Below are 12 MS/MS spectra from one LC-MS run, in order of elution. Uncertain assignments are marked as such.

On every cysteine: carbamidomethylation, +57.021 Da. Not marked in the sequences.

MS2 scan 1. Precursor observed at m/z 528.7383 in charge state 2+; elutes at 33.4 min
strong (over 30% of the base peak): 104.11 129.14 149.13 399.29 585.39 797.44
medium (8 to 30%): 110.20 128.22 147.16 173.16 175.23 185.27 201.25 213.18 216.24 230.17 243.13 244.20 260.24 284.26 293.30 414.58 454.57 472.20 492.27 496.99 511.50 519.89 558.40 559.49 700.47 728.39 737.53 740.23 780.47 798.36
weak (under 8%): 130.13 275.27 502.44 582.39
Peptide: MQPDLHCR
P(correct): 99%
Matched intensity: 43%; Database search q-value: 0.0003
Peak assignments:
  797.44 y6
  399.29 y6++
  585.39 y4
  260.24 b2
  472.20 y3 or b4
  519.89 p-H2O++
  243.13 b2-NH3
  700.47 y5
  798.36 y6 isotope
  110.20 imm H
  175.23 y1
  293.30 y4++
  780.47 y6-NH3

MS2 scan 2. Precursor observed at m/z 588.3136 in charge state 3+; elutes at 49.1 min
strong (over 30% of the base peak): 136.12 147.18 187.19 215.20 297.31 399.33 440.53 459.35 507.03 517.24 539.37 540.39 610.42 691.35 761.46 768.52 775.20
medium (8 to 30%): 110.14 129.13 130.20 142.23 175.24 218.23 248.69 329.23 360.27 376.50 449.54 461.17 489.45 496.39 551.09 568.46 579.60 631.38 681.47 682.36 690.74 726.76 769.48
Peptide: RELPPPASM[Oxidation]SAAPLPGR
P(correct): 99%
Matched intensity: 41%; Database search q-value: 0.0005
Peak assignments:
  539.37 y5
  399.33 b3
  610.42 y6
  297.31 b5++
  768.52 y8
  540.39 y5 isotope
  761.46 b7
  329.23 y3
  129.13 a1
  175.24 y1
  248.69 b4++
  681.47 y7
  568.46 b11-H2O++
  769.48 y8 isotope
  496.39 b4
  489.45 b9-H2O++

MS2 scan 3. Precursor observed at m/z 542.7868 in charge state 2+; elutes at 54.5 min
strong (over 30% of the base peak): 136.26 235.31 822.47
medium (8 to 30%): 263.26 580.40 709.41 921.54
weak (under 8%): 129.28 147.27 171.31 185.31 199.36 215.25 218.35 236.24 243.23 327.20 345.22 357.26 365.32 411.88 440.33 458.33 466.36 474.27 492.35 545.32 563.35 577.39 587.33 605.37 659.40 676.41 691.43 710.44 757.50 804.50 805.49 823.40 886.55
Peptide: YVIENTFAK
P(correct): 99%
Matched intensity: 72%; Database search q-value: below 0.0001
Peak assignments:
  235.31 a2
  822.47 y7
  263.26 b2
  709.41 y6
  580.40 y5
  921.54 y8 or b8-NH3
  823.40 y7 isotope
  365.32 y3
  466.36 y4
  218.35 y2
  563.35 y5-NH3
  691.43 y6-H2O
  147.27 y1
  411.88 y7++
  804.50 y7-H2O
  710.44 y6 isotope

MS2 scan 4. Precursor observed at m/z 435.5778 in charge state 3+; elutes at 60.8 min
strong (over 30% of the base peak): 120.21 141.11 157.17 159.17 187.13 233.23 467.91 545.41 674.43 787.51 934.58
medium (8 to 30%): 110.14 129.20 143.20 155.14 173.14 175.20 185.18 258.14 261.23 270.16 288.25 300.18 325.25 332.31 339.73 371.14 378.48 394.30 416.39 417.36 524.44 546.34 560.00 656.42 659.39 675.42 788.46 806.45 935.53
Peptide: ADAIFIEELRK
P(correct): 99%
Matched intensity: 59%; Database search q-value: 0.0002
Peak assignments:
  674.43 y5
  934.58 y7
  787.51 y6
  120.21 imm F
  467.91 y7++
  187.13 b2
  159.17 a2
  545.41 y4
  416.39 y3
  394.30 y6++
  258.14 b3
  935.53 y7 isotope
  788.46 y6 isotope
  675.42 y5 isotope
  524.44 y8++
  656.42 y5-H2O
  129.20 y1-H2O
  560.00 y9++
  371.14 b4

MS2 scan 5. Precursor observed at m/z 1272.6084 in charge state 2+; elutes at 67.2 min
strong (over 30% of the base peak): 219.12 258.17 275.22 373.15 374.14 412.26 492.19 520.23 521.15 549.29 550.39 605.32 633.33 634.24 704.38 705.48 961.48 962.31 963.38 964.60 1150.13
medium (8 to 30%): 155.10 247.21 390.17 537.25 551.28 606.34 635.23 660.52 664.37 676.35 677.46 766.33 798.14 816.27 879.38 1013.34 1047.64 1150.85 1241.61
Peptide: M[Oxidation]VPCDFIAPAITHNPLSDHHQK
P(correct): 99%
Matched intensity: 33%; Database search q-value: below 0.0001
Peak assignments:
  549.29 y4
  219.12 a2
  412.26 y3
  961.48 y8
  258.17 y2-NH3
  550.39 y4 isotope
  275.22 y2
  798.14 y14++
  1047.64 b9
  879.38 b7
  766.33 b6
  247.21 b2
  664.37 y5

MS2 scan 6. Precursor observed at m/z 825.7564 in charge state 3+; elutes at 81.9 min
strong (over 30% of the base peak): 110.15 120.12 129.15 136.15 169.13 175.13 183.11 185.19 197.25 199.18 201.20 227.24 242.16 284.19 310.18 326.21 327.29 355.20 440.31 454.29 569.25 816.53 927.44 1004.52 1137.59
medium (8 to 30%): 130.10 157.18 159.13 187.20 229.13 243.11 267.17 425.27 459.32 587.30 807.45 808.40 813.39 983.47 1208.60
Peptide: LLAGLPVEQWCAPIGGPEQHFR
P(correct): 90%
Matched intensity: 47%; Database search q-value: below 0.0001
Peak assignments:
  199.18 a2
  1137.59 y10
  927.44 y8
  227.24 b2
  355.20 b4
  175.13 y1
  110.15 imm H
  1004.52 y17++
  120.12 imm F
  569.25 y4-H2O or y10++
  157.18 y1-H2O
  1208.60 y11
  813.39 y6
  459.32 y3
  159.13 imm W
  587.30 y4

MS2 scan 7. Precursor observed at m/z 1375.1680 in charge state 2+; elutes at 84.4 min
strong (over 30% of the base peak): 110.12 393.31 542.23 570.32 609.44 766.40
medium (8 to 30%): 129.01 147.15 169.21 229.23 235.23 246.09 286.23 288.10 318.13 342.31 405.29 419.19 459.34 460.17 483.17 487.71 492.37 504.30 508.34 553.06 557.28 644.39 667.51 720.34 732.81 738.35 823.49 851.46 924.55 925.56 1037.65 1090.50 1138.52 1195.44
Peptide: DIGFHPVGTGPYQLETWNQTDFVK
P(correct): 99%
Matched intensity: 68%; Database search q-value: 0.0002
Peak assignments:
  570.32 b5
  110.12 imm H
  542.23 a5
  393.31 y3
  766.40 b7
  609.44 y5
  851.46 y7
  667.51 b6
  147.15 y1
  823.49 b8
  1138.52 y9
  508.34 y4
  246.09 y2
  924.55 b9
  286.23 b3
  720.34 y6-NH3
  1090.50 y19++
  405.29 a4
  229.23 b2 or y2-NH3
  1037.65 y8

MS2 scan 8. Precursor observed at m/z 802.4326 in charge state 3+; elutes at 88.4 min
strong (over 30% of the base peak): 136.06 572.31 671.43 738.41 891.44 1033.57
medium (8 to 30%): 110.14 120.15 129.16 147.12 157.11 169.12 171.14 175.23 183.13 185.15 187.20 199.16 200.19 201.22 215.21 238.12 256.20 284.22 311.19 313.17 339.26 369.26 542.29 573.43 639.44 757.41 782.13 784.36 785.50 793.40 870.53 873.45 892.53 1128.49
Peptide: IHGFYSVSPASLIYAQVPGAISK
P(correct): 90%
Matched intensity: 42%; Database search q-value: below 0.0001
Peak assignments:
  572.31 y6
  891.44 b8
  136.06 imm Y
  1033.57 y10
  671.43 y7
  129.16 y1-H2O
  147.12 y1
  110.14 imm H
  120.15 imm F
  238.12 y5++
  870.53 y9
  873.45 b8-H2O
  573.43 y6 isotope
  892.53 b8 isotope

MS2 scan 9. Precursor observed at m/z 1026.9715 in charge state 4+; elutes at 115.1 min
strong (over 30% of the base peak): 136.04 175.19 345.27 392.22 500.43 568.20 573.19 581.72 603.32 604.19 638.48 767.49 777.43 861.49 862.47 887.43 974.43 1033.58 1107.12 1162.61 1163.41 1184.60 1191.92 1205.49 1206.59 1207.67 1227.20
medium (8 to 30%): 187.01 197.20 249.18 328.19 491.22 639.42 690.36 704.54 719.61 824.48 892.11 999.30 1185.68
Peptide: EGTPHVM[Oxidation]CAYLYDVAGLFSGFYEHCPILSAENDAVR
P(correct): 90%
Matched intensity: 55%; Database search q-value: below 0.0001
Peak assignments:
  136.04 imm Y
  777.43 b13++
  500.43 b9++
  861.49 y8
  1191.92 y21++
  603.32 b6-H2O
  1163.41 y20++
  638.48 b11++
  581.72 b10++
  974.43 y9
  345.27 y3
  1162.61 b10 or y30+++
  1184.60 y11
  175.19 y1
  1227.20 y22++
  887.43 y15++
  491.22 b9-H2O++
  1185.68 y11 isotope
  328.19 y3-NH3
  999.30 b9
  187.01 b2
  719.61 b12++

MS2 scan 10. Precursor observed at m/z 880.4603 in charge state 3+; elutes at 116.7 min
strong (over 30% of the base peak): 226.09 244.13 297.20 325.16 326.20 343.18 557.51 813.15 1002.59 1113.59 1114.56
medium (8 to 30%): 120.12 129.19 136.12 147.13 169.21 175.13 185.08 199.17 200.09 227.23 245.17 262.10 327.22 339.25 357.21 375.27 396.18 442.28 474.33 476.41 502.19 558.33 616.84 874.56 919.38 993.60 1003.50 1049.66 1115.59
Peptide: ENVAQLFNVLLGDSHGLNIETLDK
P(correct): 90%
Matched intensity: 50%; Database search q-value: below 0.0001
Peak assignments:
  244.13 b2
  325.16 b3-H2O
  226.09 b2-H2O
  1113.59 y20++
  343.18 b3
  813.15 y15++
  1002.59 y9
  874.56 p-H2O+++
  396.18 b4-H2O
  147.13 y1
  120.12 imm F
  1049.66 y19++
  262.10 y2
  919.38 y17++
  357.21 y3-H2O
  375.27 y3
  476.41 y4
  129.19 y1-H2O

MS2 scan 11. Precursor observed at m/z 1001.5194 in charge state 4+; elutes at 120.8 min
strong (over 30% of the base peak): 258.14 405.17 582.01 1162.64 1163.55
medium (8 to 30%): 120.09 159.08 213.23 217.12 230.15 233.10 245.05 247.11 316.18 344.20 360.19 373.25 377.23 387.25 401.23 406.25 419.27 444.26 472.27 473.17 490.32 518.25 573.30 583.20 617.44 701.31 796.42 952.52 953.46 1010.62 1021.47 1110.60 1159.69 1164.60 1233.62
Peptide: SAVFIPFAGVTQTWDEYTDKTAEVLAPLGVNVTGIHR
P(correct): 80%
Competing matches: SAVFIPFAGVTQTWDEYTDKTAEVLAPVGINVTGIHR (5%)
Peak assignments (first sequence):
  258.14 b3
  1162.64 y11
  405.17 b4
  1163.55 y11 isotope
  582.01 y11++
  377.23 a4
  518.25 b5
  1233.62 y12
  230.15 a3
  120.09 imm F
  952.52 y9
  213.23 y3++
  796.42 y7
  490.32 a5
  617.44 y12++
  406.25 b4 isotope
  953.46 y9 isotope
  387.25 b4-H2O

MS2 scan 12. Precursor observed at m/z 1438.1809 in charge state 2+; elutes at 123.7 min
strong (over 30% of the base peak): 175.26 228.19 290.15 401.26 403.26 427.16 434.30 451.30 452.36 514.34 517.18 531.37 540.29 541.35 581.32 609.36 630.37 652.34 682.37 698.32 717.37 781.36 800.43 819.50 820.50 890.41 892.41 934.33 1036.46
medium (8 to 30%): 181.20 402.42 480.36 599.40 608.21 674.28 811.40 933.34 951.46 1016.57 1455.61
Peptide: CEIQVSYAIGVAEPTSIM[Oxidation]VETFGTEK
P(correct): 90%
Matched intensity: 38%; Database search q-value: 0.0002
Peak assignments:
  630.37 b5
  403.26 b3
  290.15 b2
  531.37 b4
  581.32 y5
  717.37 b6
  514.34 b4-NH3
  682.37 y6
  434.30 y4
  951.46 b8
  1455.61 y13
  811.40 y7
  933.34 b8-H2O

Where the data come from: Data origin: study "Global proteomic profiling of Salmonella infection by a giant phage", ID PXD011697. Conditions of this sample: organism: Salmonella enterica serovar Typhimurium; material: cells; medium: M9CA medium with glucose. Enzyme: trypsin. Spectrometer: Orbitrap Fusion Lumos. Fragment m/z values are accurate only to about 0.5.